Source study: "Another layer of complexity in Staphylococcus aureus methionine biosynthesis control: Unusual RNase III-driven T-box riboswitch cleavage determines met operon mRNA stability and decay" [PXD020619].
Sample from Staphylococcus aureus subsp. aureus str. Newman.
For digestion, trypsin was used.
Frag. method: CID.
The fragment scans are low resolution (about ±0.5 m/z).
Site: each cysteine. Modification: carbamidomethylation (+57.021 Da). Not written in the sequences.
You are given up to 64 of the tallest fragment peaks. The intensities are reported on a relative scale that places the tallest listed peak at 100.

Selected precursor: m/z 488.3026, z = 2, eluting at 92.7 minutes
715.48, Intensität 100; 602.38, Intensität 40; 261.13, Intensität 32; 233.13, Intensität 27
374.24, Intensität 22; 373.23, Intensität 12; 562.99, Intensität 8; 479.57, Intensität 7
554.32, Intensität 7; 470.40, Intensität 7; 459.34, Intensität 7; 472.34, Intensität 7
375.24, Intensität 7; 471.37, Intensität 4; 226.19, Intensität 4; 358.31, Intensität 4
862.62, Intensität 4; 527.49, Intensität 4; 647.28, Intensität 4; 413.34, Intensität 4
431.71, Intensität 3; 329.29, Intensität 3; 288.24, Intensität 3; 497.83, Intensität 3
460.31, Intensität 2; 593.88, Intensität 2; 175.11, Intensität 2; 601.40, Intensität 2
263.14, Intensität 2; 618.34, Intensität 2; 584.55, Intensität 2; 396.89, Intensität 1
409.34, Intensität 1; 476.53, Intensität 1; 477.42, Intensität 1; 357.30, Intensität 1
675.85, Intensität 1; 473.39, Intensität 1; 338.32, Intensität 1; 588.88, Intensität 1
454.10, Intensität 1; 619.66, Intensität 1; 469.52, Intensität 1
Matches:
* LFLINSLR | possible
* IFLINSLR | possible
The I/L forms fit the peaks equally well.
Matched peaks (best match): y1 at 175.11 | y2 at 288.24 | y3 at 375.24 | y5 at 602.38 | y6 at 715.48 | y7 at 862.62 | y7 2+ at 431.71 | b2 at 261.13 | b3 at 374.24 | b5 at 601.40 | y4-NH3 at 472.34 | a2 at 233.13 | a4 at 459.34 | y4-NH3 iso1 at 473.39